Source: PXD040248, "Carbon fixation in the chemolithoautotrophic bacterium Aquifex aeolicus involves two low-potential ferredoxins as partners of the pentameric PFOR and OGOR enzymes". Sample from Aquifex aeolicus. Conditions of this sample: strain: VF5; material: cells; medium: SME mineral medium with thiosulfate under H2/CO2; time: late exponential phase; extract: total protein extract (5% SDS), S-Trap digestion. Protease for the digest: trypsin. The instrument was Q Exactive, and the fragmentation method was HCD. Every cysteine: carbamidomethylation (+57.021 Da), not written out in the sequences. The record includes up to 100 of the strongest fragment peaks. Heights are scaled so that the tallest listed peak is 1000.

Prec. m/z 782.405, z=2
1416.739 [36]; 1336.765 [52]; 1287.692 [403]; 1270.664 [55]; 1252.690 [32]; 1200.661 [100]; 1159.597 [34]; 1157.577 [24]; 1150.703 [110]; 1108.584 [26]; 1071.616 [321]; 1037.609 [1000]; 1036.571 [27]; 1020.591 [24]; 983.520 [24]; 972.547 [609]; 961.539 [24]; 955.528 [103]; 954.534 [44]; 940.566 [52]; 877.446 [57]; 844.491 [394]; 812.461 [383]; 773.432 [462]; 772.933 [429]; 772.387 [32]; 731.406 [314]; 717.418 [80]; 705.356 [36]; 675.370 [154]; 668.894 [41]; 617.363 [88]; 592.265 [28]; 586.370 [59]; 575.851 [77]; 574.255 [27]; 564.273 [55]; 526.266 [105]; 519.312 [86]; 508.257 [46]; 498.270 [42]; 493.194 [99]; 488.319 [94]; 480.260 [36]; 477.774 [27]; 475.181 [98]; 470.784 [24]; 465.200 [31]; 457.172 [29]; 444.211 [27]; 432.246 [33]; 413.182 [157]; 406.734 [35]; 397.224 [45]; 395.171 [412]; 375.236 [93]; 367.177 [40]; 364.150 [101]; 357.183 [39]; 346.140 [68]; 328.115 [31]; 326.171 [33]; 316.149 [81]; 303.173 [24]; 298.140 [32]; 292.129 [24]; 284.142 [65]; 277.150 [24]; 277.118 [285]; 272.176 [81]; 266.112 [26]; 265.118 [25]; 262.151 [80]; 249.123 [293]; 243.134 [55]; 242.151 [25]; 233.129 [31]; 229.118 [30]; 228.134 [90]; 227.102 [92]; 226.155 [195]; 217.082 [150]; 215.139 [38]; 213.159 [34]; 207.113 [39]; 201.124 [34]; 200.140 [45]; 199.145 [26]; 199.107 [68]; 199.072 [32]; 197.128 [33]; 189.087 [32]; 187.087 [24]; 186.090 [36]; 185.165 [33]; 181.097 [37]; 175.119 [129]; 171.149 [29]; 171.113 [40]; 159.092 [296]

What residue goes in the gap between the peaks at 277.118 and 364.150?
For a gap of 87.032, the match is serine (S), with residue mass 87.032.

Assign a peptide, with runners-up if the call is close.
FESEVQLNEILSR
Reliability: secure, 99%

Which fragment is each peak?
y1 at 175.119, a2 at 249.123, y2 at 262.151, b2 at 277.118, int. SEV-H2O at 298.140, int. SEV at 316.149, b3-H2O at 346.140, b3 at 364.150, y3 at 375.236, int. SEVQ at 444.211, a4 at 465.200, b4-H2O at 475.181, y8-H2O^2 at 477.774, y4 at 488.319, b4 at 493.194, b5-H2O at 574.255, b5 at 592.265, y5 at 617.363, y6 at 731.406, y7 at 844.491, y8-H2O at 954.534, y8-NH3 at 955.528, y8 at 972.547, y9 at 1071.616, y10 at 1200.661, y11-NH3 at 1270.664, y11 at 1287.692, y12 at 1416.739

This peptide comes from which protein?
NADH-quinone oxidoreductase subunit E (nuoE, O66842), residues 146 to 158.

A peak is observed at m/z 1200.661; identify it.
The peak at m/z 1200.661 comes from y10, that is, the last 10 residues (EVQLNEILSR), charge 1+.

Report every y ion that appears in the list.
y1, y2, y3, y4, y5, y6, y7, y8, y9, y10, y11 and y12.